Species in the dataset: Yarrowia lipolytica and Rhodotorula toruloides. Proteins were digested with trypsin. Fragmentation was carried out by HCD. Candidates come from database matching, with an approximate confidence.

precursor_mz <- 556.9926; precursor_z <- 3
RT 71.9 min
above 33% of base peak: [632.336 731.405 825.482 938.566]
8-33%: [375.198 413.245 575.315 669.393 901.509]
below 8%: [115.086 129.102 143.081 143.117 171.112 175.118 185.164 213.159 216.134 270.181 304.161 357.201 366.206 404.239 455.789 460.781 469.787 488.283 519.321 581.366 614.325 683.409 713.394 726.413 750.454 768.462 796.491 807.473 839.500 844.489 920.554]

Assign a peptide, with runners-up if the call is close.
AASKPTLVGLVGSLAER
Match probability: 99%

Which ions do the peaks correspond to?
632.336 y6, 825.482 b9, 938.566 b10, 731.405 y7, 575.315 y5, 669.393 b7, 901.509 y9, 375.198 y3, 413.245 b9(2+), 768.462 b8, 488.283 y4, 469.787 b10(2+), 614.325 y6-H2O, 175.118 y1, 366.206 y7(2+), 807.473 b9-H2O, 357.201 y7-H2O(2+), 844.489 y8, 920.554 b10-H2O, 304.161 y2, 404.239 b9-H2O(2+), 143.117 int(GL-CO), 683.409 b15(2+), 185.164 int(LV-CO), 713.394 y7-H2O, 519.321 b11(2+), 270.181 int(LVG), 143.081 b2, 115.086 a2, 460.781 b10-H2O(2+), 171.112 int(GL), 581.366 int(PTLVGL), 216.134 int(SK), 213.159 int(LV), 750.454 b8-H2O

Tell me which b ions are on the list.
b2, b7, b8, b9, b10, b11 and b15.